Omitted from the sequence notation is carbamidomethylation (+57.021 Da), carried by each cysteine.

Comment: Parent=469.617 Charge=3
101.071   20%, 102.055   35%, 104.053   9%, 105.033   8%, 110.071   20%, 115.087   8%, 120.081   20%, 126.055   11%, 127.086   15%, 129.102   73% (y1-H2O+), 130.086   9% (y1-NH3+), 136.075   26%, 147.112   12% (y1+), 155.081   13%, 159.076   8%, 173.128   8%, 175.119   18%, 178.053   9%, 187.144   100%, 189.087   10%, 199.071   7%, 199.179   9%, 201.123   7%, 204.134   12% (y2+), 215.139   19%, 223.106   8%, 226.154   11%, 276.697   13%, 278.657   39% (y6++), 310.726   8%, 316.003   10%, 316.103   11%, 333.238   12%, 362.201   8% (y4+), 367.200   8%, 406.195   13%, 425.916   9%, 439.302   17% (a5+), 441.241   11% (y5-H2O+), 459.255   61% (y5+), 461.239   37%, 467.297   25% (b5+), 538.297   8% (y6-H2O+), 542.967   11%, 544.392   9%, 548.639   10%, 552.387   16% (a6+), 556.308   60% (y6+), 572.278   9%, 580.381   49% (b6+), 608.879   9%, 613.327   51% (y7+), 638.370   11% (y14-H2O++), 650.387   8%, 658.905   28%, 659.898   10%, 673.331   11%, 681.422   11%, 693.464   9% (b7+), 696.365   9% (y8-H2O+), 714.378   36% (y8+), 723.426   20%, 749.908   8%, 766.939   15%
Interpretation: IPKGAILTGPPGTGK
Conf.: high, 99%
Mods: none
Chemical formula: C64H111N17O18
Calculated monoisotopic mass: 1405.8293 Da
Intensity explained: 43%
Cleavages seen: 9 of 14

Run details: Organisms in this study: Homo sapiens and Mus musculus. Enzyme used for proteolysis: trypsin. Mass spectrometer: Q Exactive.